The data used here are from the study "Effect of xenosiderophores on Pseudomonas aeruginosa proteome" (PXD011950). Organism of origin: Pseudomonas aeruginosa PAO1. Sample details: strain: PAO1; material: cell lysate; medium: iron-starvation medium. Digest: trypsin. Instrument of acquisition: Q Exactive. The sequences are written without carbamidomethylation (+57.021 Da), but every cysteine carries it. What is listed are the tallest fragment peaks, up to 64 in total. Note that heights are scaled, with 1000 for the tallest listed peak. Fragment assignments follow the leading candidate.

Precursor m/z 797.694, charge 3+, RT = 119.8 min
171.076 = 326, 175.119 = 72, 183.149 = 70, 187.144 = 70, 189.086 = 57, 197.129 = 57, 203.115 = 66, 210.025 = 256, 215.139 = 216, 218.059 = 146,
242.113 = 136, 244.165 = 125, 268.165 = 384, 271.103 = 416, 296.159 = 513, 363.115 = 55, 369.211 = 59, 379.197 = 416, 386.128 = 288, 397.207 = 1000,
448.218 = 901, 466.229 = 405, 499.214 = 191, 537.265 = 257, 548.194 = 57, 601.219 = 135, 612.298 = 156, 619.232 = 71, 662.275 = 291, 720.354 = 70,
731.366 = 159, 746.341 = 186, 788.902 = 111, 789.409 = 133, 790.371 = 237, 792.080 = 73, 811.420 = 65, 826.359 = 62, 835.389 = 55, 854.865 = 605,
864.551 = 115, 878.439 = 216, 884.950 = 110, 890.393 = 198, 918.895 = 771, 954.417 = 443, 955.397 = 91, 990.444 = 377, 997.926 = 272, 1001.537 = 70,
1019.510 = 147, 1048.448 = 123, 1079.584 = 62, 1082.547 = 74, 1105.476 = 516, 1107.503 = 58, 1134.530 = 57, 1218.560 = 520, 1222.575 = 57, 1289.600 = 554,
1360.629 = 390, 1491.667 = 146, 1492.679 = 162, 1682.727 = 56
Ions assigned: y2 = 271.103; y3 = 386.128; y4 = 499.214; y5 = 662.275; y6 = 790.371; y8 = 990.444; y9 = 1105.476; y10 = 1218.560; y11 = 1289.600; y12 = 1360.629; y13 = 1491.667; y13^2+ = 746.341; y14^2+ = 826.359; y15^2+ = 854.865; y16^2+ = 890.393; y17^2+ = 918.895; y18^2+ = 954.417; y19^2+ = 997.926; y20^2+ = 1048.448; b3 = 296.159; b4 = 397.207; b7 = 612.298; b4-18 = 379.197; b5-18 = 466.229; b6-18 = 537.265; a3 = 268.165; a4 = 369.211; int TS-18 = 171.076; int IT-28 = 187.144; int TS = 189.086; int IT-18 = 197.129; int IT = 215.139; int GC = 218.059; int CMA = 363.115; y13 iso1 = 1492.679
Interpretation: (pyro)-QAITSAGAGCMAALDAEKYLDDH (99%)
Theoretical neutral mass: 2390.0519 Da | Matched intensity: 75% | Backbone bonds with an ion: 18 of 22 | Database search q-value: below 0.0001 | Protein match: Thioredoxin reductase (trxB1, Q9I0M2) | Position in protein: 294-316 | Species: Pseudomonas aeruginosa | Neutral mass: 2390.060 Da | Order not fixed by the main ion series: Q1-I3, A16-E17, D22-H23